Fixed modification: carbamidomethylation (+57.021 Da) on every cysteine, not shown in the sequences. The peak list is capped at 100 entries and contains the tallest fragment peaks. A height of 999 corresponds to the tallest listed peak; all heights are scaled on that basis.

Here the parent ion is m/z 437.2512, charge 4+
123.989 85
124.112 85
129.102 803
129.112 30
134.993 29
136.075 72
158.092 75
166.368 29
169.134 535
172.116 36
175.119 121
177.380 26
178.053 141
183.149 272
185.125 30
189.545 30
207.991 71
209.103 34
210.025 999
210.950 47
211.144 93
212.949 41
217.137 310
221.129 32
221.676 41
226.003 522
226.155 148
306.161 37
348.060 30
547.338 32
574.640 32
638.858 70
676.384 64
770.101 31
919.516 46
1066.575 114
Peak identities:
m/z 175.119: y1 +R
m/z 306.161: y2 +M
m/z 547.338: y4 +KL
m/z 676.384: y5 +E
m/z 919.516: y7 +DK
m/z 1066.575: y8 +F
m/z 638.858: y10(2+) +PI
m/z 158.092: y1-NH3
m/z 217.137: a2
Peptide matches:
1. IMPKPIFDKEKLMR (99%)
Molecular formula: C80H136N20O19S2
Error: +1.4 ppm
Matched intensity: 17%
Cleavages seen: 7 of 13
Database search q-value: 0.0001

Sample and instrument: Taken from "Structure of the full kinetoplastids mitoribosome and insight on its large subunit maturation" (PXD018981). Species in the dataset: Leishmania tarentolae and Trypanosoma cruzi cruzi. Digestion enzyme: trypsin. The fragmentation method was HCD, and the measurements were made on Q Exactive.